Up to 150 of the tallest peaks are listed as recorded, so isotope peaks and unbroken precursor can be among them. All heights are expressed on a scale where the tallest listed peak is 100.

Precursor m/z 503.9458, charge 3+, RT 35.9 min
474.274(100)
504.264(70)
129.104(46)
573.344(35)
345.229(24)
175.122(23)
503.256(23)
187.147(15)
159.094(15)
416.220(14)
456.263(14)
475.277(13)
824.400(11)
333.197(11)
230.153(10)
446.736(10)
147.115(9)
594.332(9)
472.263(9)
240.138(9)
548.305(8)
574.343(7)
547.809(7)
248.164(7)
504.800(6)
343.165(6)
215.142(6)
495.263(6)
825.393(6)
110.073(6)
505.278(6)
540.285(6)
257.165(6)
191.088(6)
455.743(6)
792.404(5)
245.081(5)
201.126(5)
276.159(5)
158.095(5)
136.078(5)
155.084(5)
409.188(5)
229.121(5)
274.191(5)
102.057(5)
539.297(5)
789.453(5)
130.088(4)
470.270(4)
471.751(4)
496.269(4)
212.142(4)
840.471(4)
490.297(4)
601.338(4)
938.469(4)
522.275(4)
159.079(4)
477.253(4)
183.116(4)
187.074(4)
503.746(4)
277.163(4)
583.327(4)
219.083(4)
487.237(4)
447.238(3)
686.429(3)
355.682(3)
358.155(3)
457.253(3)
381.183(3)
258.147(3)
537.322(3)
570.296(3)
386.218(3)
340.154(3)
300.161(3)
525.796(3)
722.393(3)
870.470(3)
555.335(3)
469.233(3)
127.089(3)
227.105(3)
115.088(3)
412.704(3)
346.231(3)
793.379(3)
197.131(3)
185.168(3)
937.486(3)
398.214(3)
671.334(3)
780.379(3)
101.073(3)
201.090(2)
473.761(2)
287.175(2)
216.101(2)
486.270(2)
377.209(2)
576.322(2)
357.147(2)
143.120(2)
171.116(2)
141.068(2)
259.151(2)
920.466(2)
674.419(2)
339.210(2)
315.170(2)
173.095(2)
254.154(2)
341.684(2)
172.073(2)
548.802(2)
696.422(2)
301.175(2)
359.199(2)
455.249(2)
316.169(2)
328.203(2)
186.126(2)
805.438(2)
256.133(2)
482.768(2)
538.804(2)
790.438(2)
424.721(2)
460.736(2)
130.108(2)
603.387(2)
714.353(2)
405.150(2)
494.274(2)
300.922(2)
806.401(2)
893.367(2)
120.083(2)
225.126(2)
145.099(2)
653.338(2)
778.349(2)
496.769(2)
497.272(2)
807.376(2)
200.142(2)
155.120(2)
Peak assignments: 474.27 y_4, 573.34 y_5, 345.23 y_3, 175.12 y_1, 416.22 b_4, 456.26 y_4-18, 475.28 y_4 13C, 824.40 b_9, 230.15 b_2, 574.34 y_5 13C, 547.81 y_11^2, 495.26 b_5-18, 257.17 y_2-17, 201.13 VE-28 internal, 158.10 y_1-17, 155.08 PG internal, 409.19 PGT[Dehydrated]GN internal, 229.12 VE internal, 274.19 y_2, 102.06 imm E, 539.30 y_11-17^2, 496.27 b_5-18 13C, 212.14 b_2-18, 840.47 y_8-17, 522.28 PGT[Dehydrated]GNI internal, 159.08 GE-28 internal, 187.07 GE internal, 686.43 y_6, 355.68 b_8^2, 570.30 b_6, 300.16 VEA internal, 555.34 y_5-18, 127.09 PG-28 internal, 227.11 EP internal, 412.70 b_9^2, 346.23 y_3 13C, 937.49 b_10, 201.09 EA internal, 287.18 b_3, 143.12 AV-28 internal, 171.12 AV internal, 141.07 GT[Dehydrated] internal, 920.47 b_10-17, 315.17 KGE internal, 173.10 EA-28 internal, 172.07 GN internal, 328.20 y_3-17, 186.13 KG internal, 538.80 y_11-18^2, 460.74 b_10-17^2, 653.34 b_7, 497.27 b_5-18 13C2, 807.38 b_9-17
Matches:
1. TKGEPGT[Dehydrated]GNIVEAVR | 85%
Formula: C64H108N20O22
Calculated mass: 1508.7947 Da
Explained intensity: 44%
Bond coverage: 12 of 14
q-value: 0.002
Observed mass: 1508.816 Da

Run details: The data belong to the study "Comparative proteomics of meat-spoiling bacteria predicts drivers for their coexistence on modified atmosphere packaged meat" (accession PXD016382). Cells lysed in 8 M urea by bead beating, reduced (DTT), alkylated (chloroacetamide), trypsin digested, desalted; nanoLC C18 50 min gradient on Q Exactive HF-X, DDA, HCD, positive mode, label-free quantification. Conditions of this sample: material: bacterial cells; medium: meat simulation medium; time: exponential growth phase. Digest: trypsin. Data were collected with HCD fragmentation on Q Exactive HF-X.